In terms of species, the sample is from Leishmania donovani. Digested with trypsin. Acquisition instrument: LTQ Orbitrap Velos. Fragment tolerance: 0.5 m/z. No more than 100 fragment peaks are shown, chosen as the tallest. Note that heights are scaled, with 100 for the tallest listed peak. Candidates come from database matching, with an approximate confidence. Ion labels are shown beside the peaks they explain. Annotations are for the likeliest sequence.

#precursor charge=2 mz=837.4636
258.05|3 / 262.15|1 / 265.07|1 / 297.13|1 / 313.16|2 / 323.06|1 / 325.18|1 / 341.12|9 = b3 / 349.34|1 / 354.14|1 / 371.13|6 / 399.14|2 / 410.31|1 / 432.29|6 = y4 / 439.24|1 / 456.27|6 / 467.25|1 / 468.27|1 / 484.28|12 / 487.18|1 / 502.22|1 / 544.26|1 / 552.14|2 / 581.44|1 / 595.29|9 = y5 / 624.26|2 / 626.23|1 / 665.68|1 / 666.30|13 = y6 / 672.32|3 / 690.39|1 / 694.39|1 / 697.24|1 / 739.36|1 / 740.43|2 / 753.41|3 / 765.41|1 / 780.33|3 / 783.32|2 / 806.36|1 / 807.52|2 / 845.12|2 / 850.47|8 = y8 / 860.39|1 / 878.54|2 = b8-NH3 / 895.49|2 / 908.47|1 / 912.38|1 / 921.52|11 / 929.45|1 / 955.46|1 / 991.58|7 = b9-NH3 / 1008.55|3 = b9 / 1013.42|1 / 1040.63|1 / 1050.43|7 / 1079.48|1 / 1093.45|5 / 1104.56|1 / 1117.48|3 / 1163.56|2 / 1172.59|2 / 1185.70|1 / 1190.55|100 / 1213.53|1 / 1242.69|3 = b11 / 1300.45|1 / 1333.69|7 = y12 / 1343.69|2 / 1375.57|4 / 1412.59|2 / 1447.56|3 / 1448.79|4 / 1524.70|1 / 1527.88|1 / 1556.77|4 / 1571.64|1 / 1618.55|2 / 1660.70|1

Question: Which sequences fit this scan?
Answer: IINEPTRAIAYGLDK (confidence 0.90)

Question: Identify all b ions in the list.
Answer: b3, b9 and b11.

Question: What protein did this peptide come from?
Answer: Heat shock 70 kDa protein (HSP70, P17804), residues 173 to 187.

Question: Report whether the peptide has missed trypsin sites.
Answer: The chain stayed uncut after R7, which makes 1.